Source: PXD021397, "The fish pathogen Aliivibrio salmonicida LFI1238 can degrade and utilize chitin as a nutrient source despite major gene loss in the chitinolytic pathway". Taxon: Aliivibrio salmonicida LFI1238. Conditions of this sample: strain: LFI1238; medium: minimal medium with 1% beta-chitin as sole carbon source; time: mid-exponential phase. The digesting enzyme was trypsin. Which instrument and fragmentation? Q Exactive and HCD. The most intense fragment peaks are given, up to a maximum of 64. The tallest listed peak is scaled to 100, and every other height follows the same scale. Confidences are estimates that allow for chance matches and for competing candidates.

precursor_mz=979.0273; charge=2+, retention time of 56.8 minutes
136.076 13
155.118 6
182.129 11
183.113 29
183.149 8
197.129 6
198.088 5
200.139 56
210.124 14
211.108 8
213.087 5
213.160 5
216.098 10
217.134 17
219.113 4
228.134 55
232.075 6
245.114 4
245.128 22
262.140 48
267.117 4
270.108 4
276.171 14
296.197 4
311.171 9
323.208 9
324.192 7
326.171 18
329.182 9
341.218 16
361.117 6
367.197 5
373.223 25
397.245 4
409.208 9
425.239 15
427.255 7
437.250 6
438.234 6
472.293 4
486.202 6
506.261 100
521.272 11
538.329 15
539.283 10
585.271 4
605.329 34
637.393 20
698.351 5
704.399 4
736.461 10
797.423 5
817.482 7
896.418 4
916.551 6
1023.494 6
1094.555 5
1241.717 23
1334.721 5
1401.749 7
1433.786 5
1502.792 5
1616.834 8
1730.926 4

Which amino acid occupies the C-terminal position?
Aspartate (D)

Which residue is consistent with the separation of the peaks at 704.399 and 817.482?
A difference of 113.083 is observed; it matches leucine or isoleucine (L/I), residue mass 113.084.

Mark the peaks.
506.261 = y4+, 200.139 = a2+, 228.134 = b2+, 262.140 = y2+, 605.329 = y5+, 373.223 = internal PFK, 1241.717 = y11+, 245.128 = internal PF, 637.393 = internal PIDVLV, 326.171 = internal PID, 217.134 = internal PF-CO, 341.218 = b3+, 425.239 = internal PIDV, 210.124 = b2-H2O+, 276.171 = internal FK, 539.283 = b5-NH3+, 216.098 = internal NT, 409.208 = y3+, 323.208 = b3-H2O+, 329.182 = internal INT, 311.171 = internal INT-H2O, 1616.834 = y14+, 211.108 = b2-NH3+, 427.255 = internal DVLV, 817.482 = y7+, 324.192 = b3-NH3+, 1401.749 = y12+, 486.202 = internal C[+57.0215]PID, 916.551 = y8+, 197.129 = internal VP, 1023.494 = b9-H2O+, 437.250 = b4-H2O+, 438.234 = b4-NH3+, 1433.786 = b13-H2O+, 213.160 = internal VI, 1502.792 = y13+, 1334.721 = b12-H2O+, 198.088 = internal NT-H2O, 472.293 = internal VPFK, 296.197 = internal VVP, 704.399 = y6+, 245.114 = y2-NH3+

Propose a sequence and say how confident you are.
QVINTC[+57.0215]PIDVLVVPFKD, probability 0.99